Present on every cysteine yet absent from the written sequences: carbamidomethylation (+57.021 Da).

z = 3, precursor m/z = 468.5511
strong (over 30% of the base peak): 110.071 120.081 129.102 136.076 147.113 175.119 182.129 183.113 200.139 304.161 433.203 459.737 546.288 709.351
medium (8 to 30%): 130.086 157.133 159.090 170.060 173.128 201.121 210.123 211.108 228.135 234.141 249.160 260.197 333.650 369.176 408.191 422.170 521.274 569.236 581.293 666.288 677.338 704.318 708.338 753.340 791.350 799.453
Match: GQSHVAASPFCDK
ID confidence: very likely
Modified residues: only the fixed ones
Elemental formula: C59H90N18O20S
Explained intensity: 22%
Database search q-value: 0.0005
Precursor neutral mass: 1402.631 Da
Peak annotations: 147.113 = y1; 422.170 = y3; 569.236 = y4; 666.288 = y5; 333.650 = y5^2; 129.102 = y1-18; 130.086 = y1-17; 110.071 = Imm-H; 120.081 = Imm-F

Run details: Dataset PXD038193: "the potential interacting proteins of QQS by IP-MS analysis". Sample from Arabidopsis thaliana. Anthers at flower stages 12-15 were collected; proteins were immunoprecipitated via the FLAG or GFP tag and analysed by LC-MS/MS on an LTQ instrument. Experimental condition: material: anthers; time: flower stage 12-15; genotype: QQS overexpression (35S:QQS-Flag); extract: anti-FLAG immunoprecipitation. Enzymatic digestion was performed using trypsin. Instrument: LTQ, HCD.